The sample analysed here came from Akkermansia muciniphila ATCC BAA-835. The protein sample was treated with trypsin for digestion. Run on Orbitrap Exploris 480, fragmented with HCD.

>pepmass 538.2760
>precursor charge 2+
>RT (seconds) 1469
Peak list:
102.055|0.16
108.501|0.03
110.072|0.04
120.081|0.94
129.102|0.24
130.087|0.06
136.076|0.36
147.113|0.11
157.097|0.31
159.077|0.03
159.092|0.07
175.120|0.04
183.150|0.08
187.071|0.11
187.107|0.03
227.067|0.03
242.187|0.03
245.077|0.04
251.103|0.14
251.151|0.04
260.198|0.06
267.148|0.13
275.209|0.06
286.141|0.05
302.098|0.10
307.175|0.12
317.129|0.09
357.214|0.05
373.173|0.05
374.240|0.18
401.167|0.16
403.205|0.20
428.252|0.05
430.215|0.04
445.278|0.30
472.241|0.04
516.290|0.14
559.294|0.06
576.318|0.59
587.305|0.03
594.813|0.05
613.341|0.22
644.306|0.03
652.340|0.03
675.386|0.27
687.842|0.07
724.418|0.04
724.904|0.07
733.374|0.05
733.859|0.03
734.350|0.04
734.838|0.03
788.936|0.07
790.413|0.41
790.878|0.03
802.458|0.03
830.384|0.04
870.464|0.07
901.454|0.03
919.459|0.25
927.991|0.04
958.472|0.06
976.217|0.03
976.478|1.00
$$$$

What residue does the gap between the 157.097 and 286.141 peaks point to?
Observed difference: 129.044. Matching residue: glutamate (E). Residue mass: 129.043.

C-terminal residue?
Lysine, symbol K.

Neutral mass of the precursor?
1074.537 Da, which is the difference m/z − 1.00728 multiplied by 2.

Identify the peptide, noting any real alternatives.
VGEDVMANLK
Assignment confidence: confident

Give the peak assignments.
976.48: y9; 576.32: y5; 790.41: y7; 157.10: b2; 445.28: y4; 675.39: y6; 919.46: y8; 129.10: a2; 374.24: y3; 401.17: b4; 102.06: immonium E; 147.11: y1; 187.07: GE internal; 302.10: GED internal; 317.13: MAN internal; 130.09: y1-NH3; 958.47: y9-H2O; 260.20: y2; 559.29: y5-NH3; 428.25: y4-NH3; 373.17: a4; 357.21: y3-NH3; 286.14: b3; 430.22: MANL internal; 245.08: ED internal; 227.07: ED-H2O internal; 159.08: GE-CO internal; 901.45: y8-H2O; 242.19: y2-H2O
Likely co-fragmented peptide: YRKPASVWEAEGYPIGNGR, charge 4, m/z 538.28; its peaks: 175.12: y1; 403.21: y4; 516.29: y5; 613.34: y6; 802.46: b7